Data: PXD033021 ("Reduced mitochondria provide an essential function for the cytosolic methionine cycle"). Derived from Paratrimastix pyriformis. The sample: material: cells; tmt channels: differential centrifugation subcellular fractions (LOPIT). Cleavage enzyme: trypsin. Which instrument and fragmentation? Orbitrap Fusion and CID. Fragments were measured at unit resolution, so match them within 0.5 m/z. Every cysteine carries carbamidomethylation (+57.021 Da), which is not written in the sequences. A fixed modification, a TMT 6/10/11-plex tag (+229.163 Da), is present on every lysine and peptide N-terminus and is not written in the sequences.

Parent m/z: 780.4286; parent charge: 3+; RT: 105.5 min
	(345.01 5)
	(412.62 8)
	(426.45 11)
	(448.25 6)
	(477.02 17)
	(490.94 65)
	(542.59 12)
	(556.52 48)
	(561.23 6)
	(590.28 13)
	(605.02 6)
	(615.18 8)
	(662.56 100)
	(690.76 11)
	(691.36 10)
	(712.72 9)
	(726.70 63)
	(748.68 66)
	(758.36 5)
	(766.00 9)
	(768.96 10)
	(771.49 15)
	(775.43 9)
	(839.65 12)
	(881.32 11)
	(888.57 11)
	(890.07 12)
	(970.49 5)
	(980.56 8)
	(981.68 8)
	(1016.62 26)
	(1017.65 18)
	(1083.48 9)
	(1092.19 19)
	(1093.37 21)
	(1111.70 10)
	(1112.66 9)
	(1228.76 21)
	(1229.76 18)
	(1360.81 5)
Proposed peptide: KTYEMPDGAIITLGSER
Estimated confidence: almost certain
Also possible: none close
PTMs: only the fixed ones
Formula: C97[13C]8H173N23[15N]2O32S
Mass error: +1.3 ppm
Explained intensity: 66%
Bonds covered: 13 of 16
Protein: Actin 2 (PAPYR_5869, A0ABQ8UGT6)
Residues the ladder does not order: K1-T2, G14-E16
Labelled peaks:
	(345.01 5) b2²⁺
	(412.62 8) unassigned
	(426.45 11) b3²⁺
	(448.25 6) y4
	(477.02 17) unassigned
	(490.94 65) b4²⁺
	(542.59 12) unassigned
	(556.52 48) b5²⁺
	(561.23 6) y5
	(590.28 13) unassigned
	(605.02 6) b6²⁺
	(615.18 8) y12²⁺
	(662.56 100) b7²⁺ or y6
	(690.76 11) b8²⁺
	(691.36 10) unassigned
	(712.72 9) unassigned
	(726.70 63) b9²⁺
	(748.68 66) unassigned
	(758.36 5) y7-NH3
	(766.00 9) unassigned
	(768.96 10) unassigned
	(771.49 15) unassigned
	(775.43 9) y7
	(839.65 12) b11²⁺
	(881.32 11) unassigned
	(888.57 11) y8
	(890.07 12) b12²⁺
	(970.49 5) unassigned
	(980.56 8) b4
	(981.68 8) unassigned
	(1016.62 26) y10
	(1017.65 18) y10+i
	(1083.48 9) b16²⁺
	(1092.19 19) unassigned
	(1093.37 21) unassigned
	(1111.70 10) b5
	(1112.66 9) unassigned
	(1228.76 21) y12
	(1229.76 18) y12+i
	(1360.81 5) unassigned